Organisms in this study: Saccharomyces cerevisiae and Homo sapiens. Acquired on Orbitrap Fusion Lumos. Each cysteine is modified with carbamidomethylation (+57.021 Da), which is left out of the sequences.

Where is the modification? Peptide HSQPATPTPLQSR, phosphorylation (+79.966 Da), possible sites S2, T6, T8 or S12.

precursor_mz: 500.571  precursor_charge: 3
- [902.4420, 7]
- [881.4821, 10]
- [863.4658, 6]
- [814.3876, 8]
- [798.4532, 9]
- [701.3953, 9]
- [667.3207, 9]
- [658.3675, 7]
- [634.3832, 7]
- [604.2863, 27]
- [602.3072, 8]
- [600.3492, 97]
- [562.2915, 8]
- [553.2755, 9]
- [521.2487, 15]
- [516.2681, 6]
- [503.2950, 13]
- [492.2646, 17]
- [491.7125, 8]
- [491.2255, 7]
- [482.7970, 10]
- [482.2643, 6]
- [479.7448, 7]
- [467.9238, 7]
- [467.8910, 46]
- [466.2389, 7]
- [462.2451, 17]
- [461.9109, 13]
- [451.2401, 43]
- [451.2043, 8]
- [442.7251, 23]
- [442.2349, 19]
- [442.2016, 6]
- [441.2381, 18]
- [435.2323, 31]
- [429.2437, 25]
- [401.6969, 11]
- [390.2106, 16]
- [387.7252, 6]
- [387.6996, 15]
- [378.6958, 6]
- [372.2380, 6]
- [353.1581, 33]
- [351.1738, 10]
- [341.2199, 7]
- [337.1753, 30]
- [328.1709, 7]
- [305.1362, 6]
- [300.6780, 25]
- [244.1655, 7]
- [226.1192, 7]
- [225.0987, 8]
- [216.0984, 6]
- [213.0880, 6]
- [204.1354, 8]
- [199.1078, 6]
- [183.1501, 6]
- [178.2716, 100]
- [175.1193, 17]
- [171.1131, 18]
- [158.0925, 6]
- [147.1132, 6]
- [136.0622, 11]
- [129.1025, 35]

Checked against y_6 at 701.3953 and y_7 at 798.4532: T6 fits, no fit for T8. A modification at T6 accounts for b_2 at 225.0987, b_3 at 353.1581 and b_5 at 521.2487, whereas one at S2 does not. Compatible with y_5 2+ at 300.6780, y_3 at 390.2106 and y_5 at 600.3492: T6. Not compatible: S12. Result: site T6, HSQPAT(ph)PTPLQSR.

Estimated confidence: 0.99
Fragment annotation: y_1-NH3 = 158.0925; y_1 = 175.1193; b_2 = 225.0987; y_5 2+ = 300.6780; b_7-H3PO4 2+ = 351.1738; b_3 = 353.1581; y_3 = 390.2106; b_8-H3PO4 2+ = 401.6969; y_4 = 503.2950; b_5 = 521.2487; y_5 = 600.3492; b_6-H3PO4 = 604.2863; y_6 = 701.3953; y_7 = 798.4532; y_8-H3PO4 = 881.4821